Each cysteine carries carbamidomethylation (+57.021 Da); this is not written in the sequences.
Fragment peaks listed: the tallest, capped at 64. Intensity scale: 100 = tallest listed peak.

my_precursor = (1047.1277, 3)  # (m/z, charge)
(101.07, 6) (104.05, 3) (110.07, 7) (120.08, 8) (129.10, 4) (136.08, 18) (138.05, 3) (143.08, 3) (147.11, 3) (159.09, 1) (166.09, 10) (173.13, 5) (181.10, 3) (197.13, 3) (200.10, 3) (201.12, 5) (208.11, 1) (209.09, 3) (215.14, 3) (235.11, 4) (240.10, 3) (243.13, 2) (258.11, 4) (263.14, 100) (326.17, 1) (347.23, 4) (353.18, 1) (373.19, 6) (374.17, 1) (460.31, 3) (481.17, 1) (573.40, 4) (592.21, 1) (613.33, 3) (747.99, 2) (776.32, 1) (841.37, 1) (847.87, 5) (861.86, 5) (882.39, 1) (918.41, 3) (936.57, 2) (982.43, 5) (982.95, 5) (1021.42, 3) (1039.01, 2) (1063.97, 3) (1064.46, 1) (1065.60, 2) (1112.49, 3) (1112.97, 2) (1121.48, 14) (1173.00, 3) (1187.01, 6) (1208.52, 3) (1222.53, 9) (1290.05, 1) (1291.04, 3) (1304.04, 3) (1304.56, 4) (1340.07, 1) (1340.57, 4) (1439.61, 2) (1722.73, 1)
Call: VTMDDFLTAHHEMGHIQYDMAYAAQPF - 0.90
Elemental formula: C140H199N35O42S3
Precursor error: -2.0 ppm
Intensity explained: 74%
Backbone bonds with an ion: 10 of 26
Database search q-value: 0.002
Precursor neutral mass: 3138.361 Da
Peptide ends: one end was not made by the enzyme
Explained peaks: 101.07 imm Q, 104.05 imm M, 110.07 imm H, 120.08 imm F, 136.08 imm Y, 143.08 int AA, 166.09 y1, 173.13 a2, 197.13 int LT-H2O, 200.10 int AQ, 201.12 b2, 215.14 int LT, 235.11 int AY, 263.14 y2, 373.19 y3-H2O, 374.17 y3-NH3, 481.17 int YDMA, 861.86 b15++, 918.41 b16++, 982.43 b17++, 1063.97 b18++, 1064.46 y18-H2O++, 1112.49 b19-H2O++, 1112.97 b19-NH3++, 1121.48 b19++, 1187.01 b20++, 1222.53 b21++, 1304.56 y11, 1722.73 b15

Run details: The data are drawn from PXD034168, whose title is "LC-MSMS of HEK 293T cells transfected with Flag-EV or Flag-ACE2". Sampled organism(s): Homo sapiens. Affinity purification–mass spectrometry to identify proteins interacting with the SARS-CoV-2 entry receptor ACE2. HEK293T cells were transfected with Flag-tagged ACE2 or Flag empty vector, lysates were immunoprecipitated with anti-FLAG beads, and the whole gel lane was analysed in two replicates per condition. The sample: strain: HEK293T; material: cell lysate; genotype: Flag-ACE2 overexpression; treatment: bait: Flag-ACE2; extract: anti-FLAG M2 immunoprecipitation, whole gel lane. The protease used was trypsin. Fragment spectra were generated by HCD and measured on Q Exactive HF.